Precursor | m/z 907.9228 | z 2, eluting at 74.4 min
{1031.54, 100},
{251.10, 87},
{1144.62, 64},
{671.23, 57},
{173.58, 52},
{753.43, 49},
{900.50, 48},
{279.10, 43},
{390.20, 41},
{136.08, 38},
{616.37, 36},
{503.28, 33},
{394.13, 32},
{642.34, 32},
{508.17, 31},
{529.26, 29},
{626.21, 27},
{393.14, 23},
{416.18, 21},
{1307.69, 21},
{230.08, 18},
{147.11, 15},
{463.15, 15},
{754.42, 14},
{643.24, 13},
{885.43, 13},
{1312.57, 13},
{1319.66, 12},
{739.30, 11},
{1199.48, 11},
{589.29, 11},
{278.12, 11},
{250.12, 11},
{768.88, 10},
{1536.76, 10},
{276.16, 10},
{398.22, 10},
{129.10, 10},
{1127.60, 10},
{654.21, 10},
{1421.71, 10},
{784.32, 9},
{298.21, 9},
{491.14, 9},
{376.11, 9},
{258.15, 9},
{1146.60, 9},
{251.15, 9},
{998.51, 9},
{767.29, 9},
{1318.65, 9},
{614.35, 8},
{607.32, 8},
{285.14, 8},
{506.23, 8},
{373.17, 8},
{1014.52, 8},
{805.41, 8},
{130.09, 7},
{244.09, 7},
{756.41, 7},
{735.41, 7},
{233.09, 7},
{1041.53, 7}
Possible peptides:
1. DYDNYIMFHLINEK	0.99
Modified residues: none; Molecular formula: C83H119N19O25S; Monoisotopic mass: 1813.8345 Da; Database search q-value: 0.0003; From protein: Major urinary protein 4 (Mup4, P11590); Position in protein: 112-125; Observed mass: 1813.831 Da; Specificity: one end was not made by the enzyme; Order taken from the database: D1-Y2
Matched peaks: y1 = 147.11, y2 = 276.16, y3 = 390.20, y4 = 503.28, y5 = 616.37, y6 = 753.43, y7 = 900.50, y8 = 1031.54, y9 = 1144.62, y10 = 1307.69, y12 = 1536.76, y12++ = 768.88, b2 = 279.10, b3 = 394.13, b4 = 508.17, b5 = 671.23, b6 = 784.32, b9 = 1199.48, b10 = 1312.57, y1-H2O = 129.10, y1-NH3 = 130.09, y2-H2O = 258.15, y3-NH3 = 373.17, y6-H2O = 735.41, y8-NH3 = 1014.52, y9-NH3 = 1127.60, b3-H2O = 376.11, b4-NH3 = 491.14, b5-NH3 = 654.21, b6-NH3 = 767.29, a2 = 251.10, a5 = 643.24, int DN = 230.08, int NE = 244.09, int NY-CO = 250.12, int HL = 251.15, int NY = 278.12, int FH = 285.14, int YDN = 393.14, int FHL = 398.22, int MFH = 416.18, int DNYI = 506.23, int IMFH = 529.26, imm(Y) = 136.08

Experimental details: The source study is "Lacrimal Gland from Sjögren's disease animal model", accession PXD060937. Material from Mus musculus was analysed. Sample conditions: material: lacrimal gland; strain: NOR/LtJ (NOD-derived); health: Sjögren's disease model (dry eye); time: 38 weeks of age; extract: urea lysate, S-Trap tryptic digest. The protein sample was treated with trypsin for digestion. Fragmentation was carried out by HCD, with Orbitrap Fusion ETD as the instrument.